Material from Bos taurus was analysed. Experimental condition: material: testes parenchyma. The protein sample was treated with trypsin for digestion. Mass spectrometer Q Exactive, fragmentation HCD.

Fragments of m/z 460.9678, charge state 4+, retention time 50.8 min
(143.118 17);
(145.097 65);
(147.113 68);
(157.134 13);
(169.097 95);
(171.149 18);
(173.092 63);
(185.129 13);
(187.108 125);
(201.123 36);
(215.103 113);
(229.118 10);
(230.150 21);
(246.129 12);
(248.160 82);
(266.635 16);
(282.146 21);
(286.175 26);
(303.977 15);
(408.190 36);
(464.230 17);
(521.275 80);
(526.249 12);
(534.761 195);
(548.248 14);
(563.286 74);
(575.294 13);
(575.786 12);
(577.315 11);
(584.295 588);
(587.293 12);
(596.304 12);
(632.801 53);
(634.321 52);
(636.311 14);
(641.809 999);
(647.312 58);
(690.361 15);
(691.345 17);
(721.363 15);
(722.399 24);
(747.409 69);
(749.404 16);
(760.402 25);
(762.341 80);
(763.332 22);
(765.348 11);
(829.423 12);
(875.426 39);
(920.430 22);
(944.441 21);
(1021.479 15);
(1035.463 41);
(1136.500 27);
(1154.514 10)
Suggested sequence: HDLGHFM(+15.99)LHC(+57.02)LTTDK
Match confidence: tentative, 60%
Other contenders: another sequence or form [tentative, 40%]
Precursor neutral mass: 1839.842 Da
Fragment matches: 147.11 (y1), 173.09 (y3-18(2+)), 464.23 (y4), 577.32 (y5), 632.80 (y10-17(2+))